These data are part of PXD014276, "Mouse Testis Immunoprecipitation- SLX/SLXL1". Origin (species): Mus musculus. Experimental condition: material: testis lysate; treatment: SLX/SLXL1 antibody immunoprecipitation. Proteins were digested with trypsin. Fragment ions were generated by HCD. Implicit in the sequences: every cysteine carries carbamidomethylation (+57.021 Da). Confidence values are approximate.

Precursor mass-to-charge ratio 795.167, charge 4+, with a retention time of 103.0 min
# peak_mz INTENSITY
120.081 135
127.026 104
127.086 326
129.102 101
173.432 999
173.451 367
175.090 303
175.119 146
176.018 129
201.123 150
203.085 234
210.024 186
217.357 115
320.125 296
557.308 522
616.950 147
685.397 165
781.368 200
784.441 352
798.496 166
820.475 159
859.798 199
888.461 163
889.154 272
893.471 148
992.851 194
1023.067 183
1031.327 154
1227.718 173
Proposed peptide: AMAGALSTSESKYEIASGPVSLQTLKPVADR
How sure: 0.90
Elemental formula: C137H229N37O47S
Monoisotopic mass: 3176.6387 Da
Intensity explained: 33%
Backbone bonds with an ion: 8 of 30
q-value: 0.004
Protein match: WD repeat-containing protein WRAP73 (Wrap73, Q9JM98)
Location: 296-326
Observed mass: 3176.639 Da
Annotation:
* 557.308 = y5
* 784.441 = y15²⁺
* 175.090 = a2
* 203.085 = b2
* 1227.718 = y11
* 798.496 = y7
* 685.397 = y6
* 888.461 = y25³⁺
* 175.119 = y1